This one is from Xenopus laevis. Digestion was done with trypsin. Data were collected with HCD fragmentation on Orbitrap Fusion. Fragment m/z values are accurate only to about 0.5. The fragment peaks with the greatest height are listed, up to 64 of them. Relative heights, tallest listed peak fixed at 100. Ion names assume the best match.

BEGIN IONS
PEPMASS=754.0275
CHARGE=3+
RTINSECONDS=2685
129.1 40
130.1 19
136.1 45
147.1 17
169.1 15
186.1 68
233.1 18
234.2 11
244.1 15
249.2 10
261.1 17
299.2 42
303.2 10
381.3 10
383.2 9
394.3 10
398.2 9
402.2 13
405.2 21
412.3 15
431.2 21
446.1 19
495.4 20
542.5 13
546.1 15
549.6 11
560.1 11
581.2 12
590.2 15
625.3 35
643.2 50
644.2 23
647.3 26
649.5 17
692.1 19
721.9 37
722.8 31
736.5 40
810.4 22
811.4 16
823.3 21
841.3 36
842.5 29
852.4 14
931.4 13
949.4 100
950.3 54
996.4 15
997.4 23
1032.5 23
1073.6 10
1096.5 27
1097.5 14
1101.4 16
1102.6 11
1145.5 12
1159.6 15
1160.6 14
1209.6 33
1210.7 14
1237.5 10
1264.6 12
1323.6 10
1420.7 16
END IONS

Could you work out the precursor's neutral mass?
2259.061 Da, where the mass equals 3 times (m/z − 1.00728).

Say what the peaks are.
643.2 b5 | 136.1 immonium Y | 129.1 a1 or y1-H2O | 841.3 b7 | 625.3 b5-H2O | 647.3 y5 | 644.2 b5 isotope | 810.4 y6 | 823.3 b7-H2O | 431.2 y3 | 147.1 y1 | 1101.4 b9 | 996.4 y7 | 1159.6 y8 | 1264.6 b10 | 1102.6 b9 isotope | 303.2 y2 | 398.2 b3-NH3

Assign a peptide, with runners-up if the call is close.
REEIDPTPYYWYTDQRK
Reliability: confident, 99%

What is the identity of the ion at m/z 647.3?
The identity of the m/z 647.3 peak is y5: the last 5 residues (TDQRK), charge 1+.